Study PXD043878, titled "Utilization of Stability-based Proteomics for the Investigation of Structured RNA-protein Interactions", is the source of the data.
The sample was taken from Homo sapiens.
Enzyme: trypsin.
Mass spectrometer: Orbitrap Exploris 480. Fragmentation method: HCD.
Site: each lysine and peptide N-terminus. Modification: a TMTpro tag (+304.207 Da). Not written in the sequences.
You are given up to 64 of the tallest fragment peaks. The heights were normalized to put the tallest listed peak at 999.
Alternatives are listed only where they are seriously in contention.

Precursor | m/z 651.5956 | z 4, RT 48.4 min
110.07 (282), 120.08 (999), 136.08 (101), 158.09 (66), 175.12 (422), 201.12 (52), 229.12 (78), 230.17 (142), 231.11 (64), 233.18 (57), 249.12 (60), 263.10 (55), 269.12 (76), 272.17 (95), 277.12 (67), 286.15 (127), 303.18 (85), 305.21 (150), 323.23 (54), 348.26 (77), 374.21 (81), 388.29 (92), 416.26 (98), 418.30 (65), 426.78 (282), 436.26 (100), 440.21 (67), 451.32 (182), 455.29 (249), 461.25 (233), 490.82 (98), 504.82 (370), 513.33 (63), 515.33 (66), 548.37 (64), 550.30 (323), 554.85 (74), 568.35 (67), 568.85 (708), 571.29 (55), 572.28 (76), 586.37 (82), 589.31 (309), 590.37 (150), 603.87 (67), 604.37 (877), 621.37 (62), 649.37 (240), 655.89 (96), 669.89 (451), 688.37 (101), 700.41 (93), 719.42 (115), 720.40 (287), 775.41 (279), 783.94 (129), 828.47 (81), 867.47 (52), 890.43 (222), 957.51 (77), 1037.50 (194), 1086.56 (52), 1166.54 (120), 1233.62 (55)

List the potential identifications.
KN[Deamidated]GVQAMVEFDSVQSAQR (0.99)

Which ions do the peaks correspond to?
Imm-F at 120.08, b(6)++ at 604.37, b(5)++ at 568.85, b(7)++ at 669.89, y(1) at 175.12, b(4)++ at 504.82, y(5) at 589.31, b(2)++ at 426.78, y(7) at 775.41, b(3)++ at 455.29, y(4) at 461.25, y(8) at 890.43, y(9) at 1037.50, intact tag at 305.21, b(9)++ at 783.94, y(2)-NH3 at 286.15, y(10) at 1166.54, b(8)++ at 719.42, y(6) at 688.37, y(2) at 303.18, y(3) at 374.21, internal VE at 229.12, y(5)-NH3 at 572.28, internal EF at 277.12, y(1)-NH3 at 158.09, internal EF-CO at 249.12, internal FD at 263.10, y(5)-H2O at 571.29, internal VE-CO at 201.12

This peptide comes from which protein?
Heterogeneous nuclear ribonucleoprotein L (HNRNPL, P14866), residues 229 to 246.

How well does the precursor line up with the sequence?
Taking 651.5990 as the calculated m/z, the error equals -5.3 ppm.

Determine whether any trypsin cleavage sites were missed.
1 left uncut: after K1.